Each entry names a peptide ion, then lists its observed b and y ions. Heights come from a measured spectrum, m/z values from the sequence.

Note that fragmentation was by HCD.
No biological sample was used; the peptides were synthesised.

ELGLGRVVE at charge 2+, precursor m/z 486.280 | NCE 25
148.060 = 29 <y1+>
243.134 = 19 <b2+>
247.129 = 13 <y2+>
300.155 = 7 <b3+>
336.706 = 5 <y6++>
363.219 = 2 <b7++>
365.216 = 11 <y7++>
412.753 = 2 <b8++>
421.758 = 4 <y8++>
502.298 = 4 <y4+>
559.320 = 88 <y5+>
672.404 = 11 <y6+>
725.430 = 6 <b7+>
729.425 = 100 <y7+>
824.499 = 7 <b8+>
842.509 = 2 <y8+>

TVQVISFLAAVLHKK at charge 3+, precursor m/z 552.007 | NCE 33
147.113 = 94 <y1+>
201.123 = 100 <b2+>
275.208 = 22 <y2+>
329.182 = 32 <b3+>
412.267 = 40 <y3+>
428.250 = 17 <b4+>
525.351 = 33 <y4+>
557.343 = 44 <y10++>
613.885 = 41 <y11++>
624.419 = 27 <y5+>
663.419 = 33 <y12++>
695.456 = 49 <y6+>
727.448 = 59 <y13++>
754.453 = 25 <b14++>
766.493 = 94 <y7+>
879.577 = 30 <y8+>
1026.646 = 30 <y9+>
1113.678 = 68 <y10+>
1226.762 = 32 <y11+>

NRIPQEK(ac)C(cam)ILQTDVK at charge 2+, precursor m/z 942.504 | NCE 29
147.113 = 51 <y1+>
246.181 = 100 <y2+>
271.151 = 22 <b2+>
361.208 = 26 <y3+>
384.235 = 45 <b3+>
454.751 = 5 <b7++>
462.256 = 41 <y4+>
534.766 = 31 <b8++>
590.314 = 28 <y5+>
591.308 = 32 <b9++>
609.347 = 19 <b5+>
647.850 = 18 <b10++>
703.398 = 27 <y6+>
711.880 = 15 <b11++>
738.389 = 23 <b6+>
750.890 = 16 <y12++>
762.404 = 15 <b12++>
816.483 = 6 <y7+>
819.917 = 29 <b13++>
908.495 = 37 <b7+>
976.513 = 15 <y8+>
1068.526 = 27 <b8+>
1146.619 = 12 <y9+>
1181.609 = 67 <b9+>
1294.694 = 81 <b10+>
1422.752 = 36 <b11+>
1500.773 = 24 <y12+>
1523.800 = 14 <b12+>
1638.827 = 90 <b13+>
1737.895 = 16 <b14+>

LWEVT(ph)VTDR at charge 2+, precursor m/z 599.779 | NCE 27
175.119 = 11 <y1+>
290.146 = 5 <y2+>
300.171 = 100 <b2+>
391.194 = 38 <y3+>
429.213 = 34 <b3+>
490.262 = 16 <y4+>
528.282 = 6 <b4+>
543.237 = 34 <y8++>
671.276 = 16 <y5+>
770.344 = 30 <y6+>
899.387 = 54 <y7+>
1085.466 = 13 <y8+>

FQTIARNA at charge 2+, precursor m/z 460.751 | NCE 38
204.098 = 8 <y2+>
276.134 = 17 <b2+>
360.199 = 11 <y3+>
431.236 = 33 <y4+>
544.320 = 33 <y5+>
645.368 = 100 <y6+>
773.426 = 13 <y7+>

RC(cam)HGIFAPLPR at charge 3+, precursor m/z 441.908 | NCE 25
227.603 = 6 <b3++>
241.658 = 28 <y4++>
256.113 = 30 <b4++>
272.172 = 8 <y2+>
277.176 = 5 <y5++>
312.655 = 44 <b5++>
350.711 = 2 <y6++>
385.256 = 4 <y3+>
386.190 = 54 <b6++>
421.708 = 28 <b7++>
454.198 = 6 <b3+>
482.309 = 100 <y4+>
511.219 = 30 <b4+>
553.346 = 30 <y5+>
584.308 = 36 <y10++>
624.303 = 28 <b5+>
700.414 = 52 <y6+>
771.372 = 7 <b6+>
813.498 = 2 <y7+>
842.409 = 9 <b7+>
870.520 = 2 <y8+>